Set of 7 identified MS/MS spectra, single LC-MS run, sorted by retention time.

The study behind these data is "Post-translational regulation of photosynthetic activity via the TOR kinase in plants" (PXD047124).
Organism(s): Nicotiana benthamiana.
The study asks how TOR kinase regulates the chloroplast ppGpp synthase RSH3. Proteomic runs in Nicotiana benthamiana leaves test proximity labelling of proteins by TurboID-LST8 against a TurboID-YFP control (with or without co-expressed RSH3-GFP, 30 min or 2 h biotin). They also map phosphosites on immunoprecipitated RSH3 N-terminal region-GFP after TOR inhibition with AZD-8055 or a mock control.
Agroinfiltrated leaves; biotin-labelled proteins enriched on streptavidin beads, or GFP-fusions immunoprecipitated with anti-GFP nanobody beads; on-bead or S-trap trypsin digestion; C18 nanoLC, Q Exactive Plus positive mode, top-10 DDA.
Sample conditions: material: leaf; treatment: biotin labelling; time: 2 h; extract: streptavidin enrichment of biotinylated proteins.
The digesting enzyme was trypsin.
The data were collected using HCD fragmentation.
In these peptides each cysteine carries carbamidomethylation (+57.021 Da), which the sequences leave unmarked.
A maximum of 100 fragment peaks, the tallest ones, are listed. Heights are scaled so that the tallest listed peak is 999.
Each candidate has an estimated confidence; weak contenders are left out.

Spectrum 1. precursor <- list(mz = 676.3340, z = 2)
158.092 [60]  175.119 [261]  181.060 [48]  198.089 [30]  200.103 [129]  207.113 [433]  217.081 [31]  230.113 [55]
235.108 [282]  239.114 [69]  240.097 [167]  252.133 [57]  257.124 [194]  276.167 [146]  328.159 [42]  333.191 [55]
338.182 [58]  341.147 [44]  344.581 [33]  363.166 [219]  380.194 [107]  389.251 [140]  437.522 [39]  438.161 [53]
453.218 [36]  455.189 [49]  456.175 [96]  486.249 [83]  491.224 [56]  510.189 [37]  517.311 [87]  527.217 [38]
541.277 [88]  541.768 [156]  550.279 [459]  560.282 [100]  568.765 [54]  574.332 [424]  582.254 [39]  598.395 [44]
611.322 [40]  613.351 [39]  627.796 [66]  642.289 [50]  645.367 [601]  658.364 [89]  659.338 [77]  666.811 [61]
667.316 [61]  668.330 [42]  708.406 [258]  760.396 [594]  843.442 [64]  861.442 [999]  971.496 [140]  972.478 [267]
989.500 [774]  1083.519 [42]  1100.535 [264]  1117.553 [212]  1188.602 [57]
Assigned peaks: y1 (175.119); y2 (276.167); y3 (389.251); y4 (517.311); y5 (574.332); y6 (645.367); y7 (760.396); y8 (861.442); y9 (989.500); y10 (1117.553); y11 (1188.602); b2 (235.108); b3 (363.166); b4 (491.224); y1-NH3 (158.092); y8-H2O (843.442); y9-H2O (971.496); y9-NH3 (972.478); y9-H2O^2 (486.249); y10-NH3 (1100.535); y10-H2O^2 (550.279); a2 (207.113); AQ internal (200.103); TD internal (217.081); QT internal (230.113); QQ internal (257.124); AQQ internal (328.159)
Proposed peptide: YAQQTDAGQLTR (confidence 99%)
Order not fixed by the main ion series: none

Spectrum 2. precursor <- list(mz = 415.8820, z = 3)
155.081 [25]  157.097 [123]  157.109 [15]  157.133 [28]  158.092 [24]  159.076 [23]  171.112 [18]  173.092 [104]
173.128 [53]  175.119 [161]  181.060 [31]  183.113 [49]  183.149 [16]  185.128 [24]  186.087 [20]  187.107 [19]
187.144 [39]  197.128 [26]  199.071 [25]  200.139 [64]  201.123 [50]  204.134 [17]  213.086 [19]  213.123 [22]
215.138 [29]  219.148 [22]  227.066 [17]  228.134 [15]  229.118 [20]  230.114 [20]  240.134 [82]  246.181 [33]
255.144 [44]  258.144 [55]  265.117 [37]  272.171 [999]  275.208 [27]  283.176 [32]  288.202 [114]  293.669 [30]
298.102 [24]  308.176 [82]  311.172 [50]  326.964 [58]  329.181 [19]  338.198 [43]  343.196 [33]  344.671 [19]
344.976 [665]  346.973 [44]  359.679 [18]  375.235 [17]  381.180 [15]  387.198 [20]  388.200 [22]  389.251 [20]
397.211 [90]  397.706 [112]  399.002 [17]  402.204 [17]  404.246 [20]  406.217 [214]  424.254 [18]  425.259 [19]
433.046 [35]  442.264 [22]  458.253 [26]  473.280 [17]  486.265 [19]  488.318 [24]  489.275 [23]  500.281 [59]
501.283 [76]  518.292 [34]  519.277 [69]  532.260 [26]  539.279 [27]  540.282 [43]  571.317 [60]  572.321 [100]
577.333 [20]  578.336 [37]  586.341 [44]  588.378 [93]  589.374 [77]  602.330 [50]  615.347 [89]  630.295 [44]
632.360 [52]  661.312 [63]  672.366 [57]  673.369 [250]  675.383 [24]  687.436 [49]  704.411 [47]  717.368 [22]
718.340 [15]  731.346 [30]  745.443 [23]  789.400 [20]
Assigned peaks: y2 (275.208); y3 (404.246); y4 (519.277); y5 (632.360); y6 (745.443); y9^2 (501.283); b2-H2O (227.066); b3-H2O (298.102)
Proposed peptide: EDAANLIDEKK (confidence 90%)
Order not fixed by the main ion series: E1-D2, A3-N5
Likely interfering peptide: GVTALDPR, 2+, precursor 414.73. Ions: b2 (157.097); y1 (175.119); b3 (258.144); y2 (272.171); b4 (329.181); y3 (387.198); b5 (442.264); y4 (500.281); y5 (571.317); y6 (672.366)

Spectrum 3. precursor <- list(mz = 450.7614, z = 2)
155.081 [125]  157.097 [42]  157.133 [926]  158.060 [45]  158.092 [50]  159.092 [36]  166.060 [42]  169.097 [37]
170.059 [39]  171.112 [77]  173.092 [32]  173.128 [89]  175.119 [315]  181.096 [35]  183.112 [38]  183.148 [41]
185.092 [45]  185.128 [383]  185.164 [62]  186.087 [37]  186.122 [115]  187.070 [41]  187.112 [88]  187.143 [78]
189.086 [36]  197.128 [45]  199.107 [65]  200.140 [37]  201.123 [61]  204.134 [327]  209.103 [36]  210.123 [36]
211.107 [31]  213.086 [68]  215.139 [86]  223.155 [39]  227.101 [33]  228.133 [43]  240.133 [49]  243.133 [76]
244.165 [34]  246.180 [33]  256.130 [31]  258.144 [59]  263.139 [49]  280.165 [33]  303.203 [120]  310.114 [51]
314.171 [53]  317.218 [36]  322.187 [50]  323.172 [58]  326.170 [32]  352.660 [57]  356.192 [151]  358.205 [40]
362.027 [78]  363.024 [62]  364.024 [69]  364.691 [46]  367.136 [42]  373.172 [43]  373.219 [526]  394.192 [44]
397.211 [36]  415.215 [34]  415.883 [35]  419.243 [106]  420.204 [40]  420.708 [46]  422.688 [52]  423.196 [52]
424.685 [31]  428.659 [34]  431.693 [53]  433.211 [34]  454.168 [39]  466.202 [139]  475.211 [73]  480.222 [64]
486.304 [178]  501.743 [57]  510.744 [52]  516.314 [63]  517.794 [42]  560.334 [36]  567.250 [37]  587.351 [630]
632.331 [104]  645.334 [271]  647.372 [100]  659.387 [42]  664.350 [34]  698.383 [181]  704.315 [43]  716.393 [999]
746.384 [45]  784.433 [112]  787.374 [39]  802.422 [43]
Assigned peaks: y1 (175.119); y3 (373.219); y4 (486.304); y5 (587.351); y6 (716.393); b2 (185.128); b3 (314.171); b4 (415.215); y1-NH3 (158.092); y3-NH3 (356.192); y6-H2O (698.383); b4-H2O (397.211); a2 (157.133); PT-CO internal (171.112); PT-H2O internal (181.096); TL-CO internal (187.143); TL-H2O internal (197.128); PT internal (199.107); TL internal (215.139); LE internal (243.133)
Proposed peptide: ALETLPTR (confidence 98%)
Order not fixed by the main ion series: A1-L2, P6-T7

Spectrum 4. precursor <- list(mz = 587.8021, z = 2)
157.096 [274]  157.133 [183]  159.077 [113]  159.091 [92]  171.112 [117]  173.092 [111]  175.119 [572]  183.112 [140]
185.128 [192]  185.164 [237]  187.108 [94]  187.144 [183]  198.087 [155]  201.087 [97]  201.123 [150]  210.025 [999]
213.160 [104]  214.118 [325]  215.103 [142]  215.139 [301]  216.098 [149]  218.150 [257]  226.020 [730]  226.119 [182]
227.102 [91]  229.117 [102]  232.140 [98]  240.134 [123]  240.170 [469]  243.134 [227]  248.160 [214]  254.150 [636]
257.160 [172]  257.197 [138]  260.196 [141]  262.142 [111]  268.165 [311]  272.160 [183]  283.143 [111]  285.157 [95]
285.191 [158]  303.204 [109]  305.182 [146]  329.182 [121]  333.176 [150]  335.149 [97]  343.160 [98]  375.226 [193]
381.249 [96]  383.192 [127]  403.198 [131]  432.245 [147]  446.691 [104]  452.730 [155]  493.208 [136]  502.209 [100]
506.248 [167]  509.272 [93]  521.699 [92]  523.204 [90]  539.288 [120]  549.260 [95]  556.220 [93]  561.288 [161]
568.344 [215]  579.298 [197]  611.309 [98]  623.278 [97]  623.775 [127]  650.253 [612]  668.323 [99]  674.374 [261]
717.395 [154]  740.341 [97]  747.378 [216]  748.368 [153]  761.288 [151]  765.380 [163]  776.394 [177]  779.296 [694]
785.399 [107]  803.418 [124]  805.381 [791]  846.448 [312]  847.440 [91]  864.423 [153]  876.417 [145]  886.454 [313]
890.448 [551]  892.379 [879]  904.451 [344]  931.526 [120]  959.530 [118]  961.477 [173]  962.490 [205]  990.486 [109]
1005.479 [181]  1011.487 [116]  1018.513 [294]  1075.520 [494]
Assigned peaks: y3 (333.176); y4 (432.245); y5 (561.288); y6 (674.374); y7 (803.418); y8 (890.448); y9 (961.477); y10 (1018.513); y11 (1075.520); b2 (157.096); b3 (214.118); b4 (285.157); y6-NH3^2 (329.182); y7-H2O (785.399); a4 (257.160); p-NH3^2 (579.298)
Proposed peptide: VGGASELEVGEK (confidence 99%)
Order not fixed by the main ion series: G10-K12

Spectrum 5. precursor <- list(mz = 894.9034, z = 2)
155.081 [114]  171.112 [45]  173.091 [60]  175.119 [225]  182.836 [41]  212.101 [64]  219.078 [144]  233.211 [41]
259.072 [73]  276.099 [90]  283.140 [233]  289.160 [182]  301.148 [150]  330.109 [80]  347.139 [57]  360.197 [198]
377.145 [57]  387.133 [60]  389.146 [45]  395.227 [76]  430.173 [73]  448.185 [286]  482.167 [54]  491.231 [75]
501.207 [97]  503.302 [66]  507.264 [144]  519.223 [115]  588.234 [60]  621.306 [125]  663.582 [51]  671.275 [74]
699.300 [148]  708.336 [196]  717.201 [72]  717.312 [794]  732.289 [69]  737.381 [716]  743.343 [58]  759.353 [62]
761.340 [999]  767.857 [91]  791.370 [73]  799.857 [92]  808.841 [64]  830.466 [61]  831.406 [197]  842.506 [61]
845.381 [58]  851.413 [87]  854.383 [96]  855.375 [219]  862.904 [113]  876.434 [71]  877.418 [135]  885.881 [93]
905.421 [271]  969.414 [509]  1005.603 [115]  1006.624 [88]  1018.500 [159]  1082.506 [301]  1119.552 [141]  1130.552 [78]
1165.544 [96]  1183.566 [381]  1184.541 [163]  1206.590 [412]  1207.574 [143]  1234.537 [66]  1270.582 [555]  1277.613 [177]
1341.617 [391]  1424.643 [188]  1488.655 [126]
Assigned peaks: y1 (175.119); y2 (289.160); y3 (360.197); y4 (507.264); y5 (621.306); y6 (708.336); y7 (855.375); y8 (969.414); y9 (1082.506); y10 (1183.566); y11 (1270.582); y12 (1341.617); y13 (1488.655); b2 (173.091); b3 (301.148); b4 (448.185); b5 (519.223); y8-CH4SO (905.421); y9-CH4SO (1018.500); y10-CH4SO (1119.552); y10-H2O (1165.544); y11-CH4SO (1206.590); y12-CH4SO (1277.613); y14-H2O^2 (799.857); b2-H2O (155.081); b3-H2O (283.140); b4-H2O (430.173); b5-H2O (501.207); b6-H2O (588.234); p-CH4SO^2 (862.904); p-H2O^2 (885.881); M[Oxidation]A internal (219.078); QM[Oxidation] internal (276.099); QM[Oxidation]A internal (347.139); TQM[Oxidation] internal (377.145)
Proposed peptide: ATQM[Oxidation]ASTLNM[Oxidation]SNFANR (confidence 99%)
Order not fixed by the main ion series: A1-T2

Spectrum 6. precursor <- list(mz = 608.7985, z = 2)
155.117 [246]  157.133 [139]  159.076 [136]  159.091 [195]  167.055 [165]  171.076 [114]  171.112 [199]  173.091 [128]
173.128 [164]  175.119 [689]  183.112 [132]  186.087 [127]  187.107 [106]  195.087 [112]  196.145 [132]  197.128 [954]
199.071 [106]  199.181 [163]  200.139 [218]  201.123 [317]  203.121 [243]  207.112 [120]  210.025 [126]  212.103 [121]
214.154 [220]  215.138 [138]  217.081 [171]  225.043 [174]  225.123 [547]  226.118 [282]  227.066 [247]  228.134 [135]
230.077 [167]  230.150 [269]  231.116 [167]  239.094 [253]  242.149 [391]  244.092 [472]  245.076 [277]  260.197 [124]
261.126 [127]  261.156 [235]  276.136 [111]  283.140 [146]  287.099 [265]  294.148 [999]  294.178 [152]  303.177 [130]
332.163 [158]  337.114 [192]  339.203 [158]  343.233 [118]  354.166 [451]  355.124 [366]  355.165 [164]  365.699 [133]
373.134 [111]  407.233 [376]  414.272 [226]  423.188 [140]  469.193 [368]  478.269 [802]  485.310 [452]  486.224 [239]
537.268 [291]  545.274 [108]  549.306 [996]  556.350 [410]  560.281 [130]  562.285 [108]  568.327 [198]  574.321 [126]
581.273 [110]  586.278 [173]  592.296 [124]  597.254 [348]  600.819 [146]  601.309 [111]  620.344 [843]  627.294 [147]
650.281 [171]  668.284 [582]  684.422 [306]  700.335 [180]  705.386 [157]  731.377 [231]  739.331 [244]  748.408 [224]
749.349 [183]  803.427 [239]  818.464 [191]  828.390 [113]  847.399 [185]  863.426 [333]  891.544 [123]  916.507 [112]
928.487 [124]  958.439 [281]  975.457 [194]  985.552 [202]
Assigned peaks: y2 (294.148); y3 (407.233); y4 (478.269); y5 (549.306); y6 (620.344); y7 (748.408); y8 (863.426); b2 (225.123); b3 (354.166); b4 (469.193); b5 (597.254); b6 (668.284); b7 (739.331); y2-CH4SO (230.150); y2-H2O (276.136); y3-CH4SO (343.233); y4-CH4SO (414.272); y5-CH4SO (485.310); y7-NH3 (731.377); y9-NH3 (975.457); b2-H2O (207.112); b6-H2O (650.281); a2 (197.128); AIM[Oxidation] internal (332.163); EDQ-H2O internal (355.124); EDQ internal (373.134)
Proposed peptide: [Gln->pyro-Glu]-QLEDQAAAIM[Oxidation]K (confidence 99%)
Order not fixed by the main ion series: Q1-L2, M10-K11

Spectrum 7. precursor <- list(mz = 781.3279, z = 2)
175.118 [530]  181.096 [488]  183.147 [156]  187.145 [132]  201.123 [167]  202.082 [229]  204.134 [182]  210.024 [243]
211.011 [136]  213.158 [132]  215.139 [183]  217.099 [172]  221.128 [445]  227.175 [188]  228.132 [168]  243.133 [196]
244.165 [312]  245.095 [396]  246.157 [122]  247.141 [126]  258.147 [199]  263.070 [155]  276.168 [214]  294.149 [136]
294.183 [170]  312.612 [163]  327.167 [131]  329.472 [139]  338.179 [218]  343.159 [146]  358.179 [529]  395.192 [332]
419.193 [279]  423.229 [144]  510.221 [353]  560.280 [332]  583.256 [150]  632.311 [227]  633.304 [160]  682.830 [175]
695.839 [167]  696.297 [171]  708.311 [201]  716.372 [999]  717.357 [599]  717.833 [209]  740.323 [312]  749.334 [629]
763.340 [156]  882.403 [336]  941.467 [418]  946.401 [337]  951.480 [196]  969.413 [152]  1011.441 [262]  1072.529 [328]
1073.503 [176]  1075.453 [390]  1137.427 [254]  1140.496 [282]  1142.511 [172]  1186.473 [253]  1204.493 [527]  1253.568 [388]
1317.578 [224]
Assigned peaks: y2 (294.149); y3 (395.192); y4 (510.221); y5 (696.297); y7 (946.401); y8 (1075.453); y9 (1204.493); y10 (1317.578); b2 (245.095); b3 (358.179); y7-CH4SO (882.403); y8-CH4SO (1011.441); y9-H2O (1186.473); y10-CH4SO (1253.568); b2-CH4SO (181.096); b3-CH4SO (294.183); a2 (217.099); p-CH4SO^2 (749.334)
Proposed peptide: M[Oxidation]PLEESYWDTM[Oxidation]K (confidence 99%)
Order not fixed by the main ion series: M1-P2, S6-Y7, M11-K12